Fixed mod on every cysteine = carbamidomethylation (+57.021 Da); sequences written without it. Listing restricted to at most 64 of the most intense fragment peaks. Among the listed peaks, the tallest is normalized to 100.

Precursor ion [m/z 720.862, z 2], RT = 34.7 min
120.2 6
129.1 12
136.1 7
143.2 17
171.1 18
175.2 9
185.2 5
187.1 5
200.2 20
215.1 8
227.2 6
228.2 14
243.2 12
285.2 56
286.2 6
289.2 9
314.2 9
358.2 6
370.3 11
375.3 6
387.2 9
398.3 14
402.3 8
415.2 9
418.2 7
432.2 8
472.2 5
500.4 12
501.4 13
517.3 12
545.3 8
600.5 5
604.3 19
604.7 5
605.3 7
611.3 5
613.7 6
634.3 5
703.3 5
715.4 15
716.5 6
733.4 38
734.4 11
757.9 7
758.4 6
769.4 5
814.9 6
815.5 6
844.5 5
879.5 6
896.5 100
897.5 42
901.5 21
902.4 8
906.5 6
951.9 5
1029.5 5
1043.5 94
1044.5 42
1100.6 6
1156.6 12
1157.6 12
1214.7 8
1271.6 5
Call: GLNLFYESVENR (0.99)
Modified residues: none
Chemical formula: C64H97N17O21
Monoisotopic mass: 1439.7045 Da
Explained intensity: 65%
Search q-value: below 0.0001
Source protein: Adenosine 5'-phosphosulfate reductase (Nmar_0049, A9A540)
Protein's organism: Nitrosopumilus maritimus
Measured neutral mass: 1439.709 Da
Peak identities:
175.2 → y1
289.2 → y2
418.2 → y3
517.3 → y4
604.3 → y5
733.4 → y6
896.5 → y7
1043.5 → y8
1156.6 → y9
171.1 → b2
285.2 → b3
398.3 → b4
545.3 → b5
500.4 → y4-NH3
715.4 → y6-H2O
358.2 → y6-H2O(2+)
879.5 → y7-NH3
906.5 → b8-H2O
143.2 → a2
370.3 → a4
120.2 → immonium F
136.1 → immonium Y
734.4 → y6 iso1
897.5 → y7 iso1
1044.5 → y8 iso1

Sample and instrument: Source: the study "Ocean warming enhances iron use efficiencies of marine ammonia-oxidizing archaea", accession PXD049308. Sample origin: Nitrosopumilus maritimus SCM1. Conditions of this sample: strain: SCM1; material: whole cells; medium: trace metal clean medium with 1 mM ammonia. Enzyme: trypsin. For these measurements the instrument was Orbitrap Fusion. Fragment tolerance: 0.5 m/z.